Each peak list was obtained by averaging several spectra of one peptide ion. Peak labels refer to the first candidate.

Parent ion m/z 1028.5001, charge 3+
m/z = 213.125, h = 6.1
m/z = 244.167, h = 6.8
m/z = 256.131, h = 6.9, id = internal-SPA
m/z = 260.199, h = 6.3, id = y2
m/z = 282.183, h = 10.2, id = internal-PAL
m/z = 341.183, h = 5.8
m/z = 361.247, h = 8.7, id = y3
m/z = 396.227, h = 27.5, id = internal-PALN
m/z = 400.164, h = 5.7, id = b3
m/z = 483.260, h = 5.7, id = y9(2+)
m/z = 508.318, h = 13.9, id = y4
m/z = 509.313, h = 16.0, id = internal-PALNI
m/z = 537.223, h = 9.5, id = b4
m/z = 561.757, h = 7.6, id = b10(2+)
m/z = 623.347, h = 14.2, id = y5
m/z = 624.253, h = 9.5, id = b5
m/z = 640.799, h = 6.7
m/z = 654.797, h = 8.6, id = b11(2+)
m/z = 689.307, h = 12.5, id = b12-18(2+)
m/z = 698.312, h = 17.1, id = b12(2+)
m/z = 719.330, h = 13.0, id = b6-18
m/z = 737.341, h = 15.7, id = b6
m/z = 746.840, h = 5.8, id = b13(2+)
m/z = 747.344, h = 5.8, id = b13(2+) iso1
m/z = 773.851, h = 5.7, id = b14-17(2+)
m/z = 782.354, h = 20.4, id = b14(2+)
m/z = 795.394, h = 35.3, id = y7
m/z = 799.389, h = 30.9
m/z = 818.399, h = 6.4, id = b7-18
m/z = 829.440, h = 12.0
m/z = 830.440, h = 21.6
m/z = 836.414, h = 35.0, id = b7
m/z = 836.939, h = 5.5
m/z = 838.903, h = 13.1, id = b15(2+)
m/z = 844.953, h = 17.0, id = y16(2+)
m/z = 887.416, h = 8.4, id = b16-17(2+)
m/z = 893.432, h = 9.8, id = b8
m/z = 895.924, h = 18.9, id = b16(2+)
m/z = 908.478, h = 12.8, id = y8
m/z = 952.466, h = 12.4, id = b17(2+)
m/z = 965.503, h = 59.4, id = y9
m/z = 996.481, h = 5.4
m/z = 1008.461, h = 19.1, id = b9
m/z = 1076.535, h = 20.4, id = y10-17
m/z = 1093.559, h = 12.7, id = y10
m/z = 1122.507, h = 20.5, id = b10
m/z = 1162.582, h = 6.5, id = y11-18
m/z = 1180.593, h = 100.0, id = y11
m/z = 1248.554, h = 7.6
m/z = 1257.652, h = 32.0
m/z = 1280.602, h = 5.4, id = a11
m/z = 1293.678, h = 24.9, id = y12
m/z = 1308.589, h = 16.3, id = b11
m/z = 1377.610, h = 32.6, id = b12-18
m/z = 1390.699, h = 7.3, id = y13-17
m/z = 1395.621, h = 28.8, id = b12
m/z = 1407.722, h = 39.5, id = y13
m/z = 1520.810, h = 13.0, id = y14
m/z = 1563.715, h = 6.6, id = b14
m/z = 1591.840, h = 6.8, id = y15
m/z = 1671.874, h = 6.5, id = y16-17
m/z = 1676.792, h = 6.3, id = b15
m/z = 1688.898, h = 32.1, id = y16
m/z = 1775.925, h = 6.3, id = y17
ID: FDHHSIVGN[+0.9840]NWSPALNISQGLGDDFTLK (likely, 80%); else FDHHSIVGNN[+0.9840]WSPALNISQGLGDDFTLK (long shot, 15%)
These differ only in where the modification sits.

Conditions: Organism of origin: Escherichia coli. The peptide ions were fragmented by HCD.